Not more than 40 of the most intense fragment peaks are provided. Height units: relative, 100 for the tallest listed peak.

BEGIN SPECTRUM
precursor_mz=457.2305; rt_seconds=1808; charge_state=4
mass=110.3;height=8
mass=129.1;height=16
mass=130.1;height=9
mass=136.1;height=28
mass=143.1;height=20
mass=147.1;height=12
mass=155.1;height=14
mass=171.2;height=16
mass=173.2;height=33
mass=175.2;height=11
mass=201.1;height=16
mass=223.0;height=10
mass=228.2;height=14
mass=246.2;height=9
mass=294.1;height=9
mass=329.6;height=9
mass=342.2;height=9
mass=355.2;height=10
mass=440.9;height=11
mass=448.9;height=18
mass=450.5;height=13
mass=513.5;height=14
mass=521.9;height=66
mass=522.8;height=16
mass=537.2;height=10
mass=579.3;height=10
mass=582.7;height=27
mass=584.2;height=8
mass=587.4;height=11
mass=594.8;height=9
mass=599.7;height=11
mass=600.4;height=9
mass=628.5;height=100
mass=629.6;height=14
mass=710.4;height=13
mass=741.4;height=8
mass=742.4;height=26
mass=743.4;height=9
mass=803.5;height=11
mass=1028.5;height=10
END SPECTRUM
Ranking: {"AEQGYIHAGPSGAGHFVK": 0.90}
Elemental formula: C82H120N24O24
Calculated mass: 1824.8907 Da
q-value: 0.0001
Neutral mass: 1824.893 Da
Order not fixed by the main ion series: A1-E2, Q3-I6, H7-G9, P10-A13, G14-F16
Marked peaks:
  147.1 y1
  246.2 y2
  587.4 y5
  450.5 y9^2
  582.7 y12^2
  201.1 b2
  129.1 y1-H2O
  228.2 y2-H2O
  521.9 b16-H2O^3
  173.2 a2
  110.3 imm. H
  136.1 imm. Y

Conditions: Species of origin: Methylorubrum extorquens PA1. The sample: strain: PA1; material: bacterial cells; setting: in planta (Arabidopsis thaliana phyllosphere). Proteins were subjected to digestion with trypsin. The instrument was Orbitrap Fusion, and the fragmentation method was HCD. Fragment m/z values are accurate only to about 0.5.